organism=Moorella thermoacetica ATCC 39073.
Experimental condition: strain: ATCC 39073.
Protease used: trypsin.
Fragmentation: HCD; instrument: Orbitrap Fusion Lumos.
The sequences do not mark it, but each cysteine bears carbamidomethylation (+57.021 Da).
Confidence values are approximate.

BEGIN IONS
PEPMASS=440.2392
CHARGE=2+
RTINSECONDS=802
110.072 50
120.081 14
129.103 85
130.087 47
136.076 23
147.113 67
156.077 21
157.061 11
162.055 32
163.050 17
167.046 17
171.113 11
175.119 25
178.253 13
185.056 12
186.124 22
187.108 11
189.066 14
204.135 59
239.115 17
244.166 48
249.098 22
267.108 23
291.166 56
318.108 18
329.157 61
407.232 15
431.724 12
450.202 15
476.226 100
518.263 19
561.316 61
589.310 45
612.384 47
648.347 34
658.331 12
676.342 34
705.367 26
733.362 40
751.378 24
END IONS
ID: RGDFISGK
Certainty: 0.99
PTMs: none
Elemental formula: C38H62N12O12
Calculated mass: 878.4610 Da
Share of listed intensity explained: 61%
Species: Moorella thermoacetica
Neutral mass: 878.464 Da
Interpreted peaks:
* 147.11 = y1
* 204.14 = y2
* 291.17 = y3
* 329.16 = b3
* 476.23 = b4
* 589.31 = b5
* 676.34 = b6
* 733.36 = b7
* 129.10 = y1-H2O
* 130.09 = y1-NH3
* 186.12 = y2-H2O
* 187.11 = y2-NH3
* 658.33 = b6-H2O
* 561.32 = a5
* 648.35 = a6
* 705.37 = a7
* 431.72 = prec-NH3^2
* 120.08 = imm(F)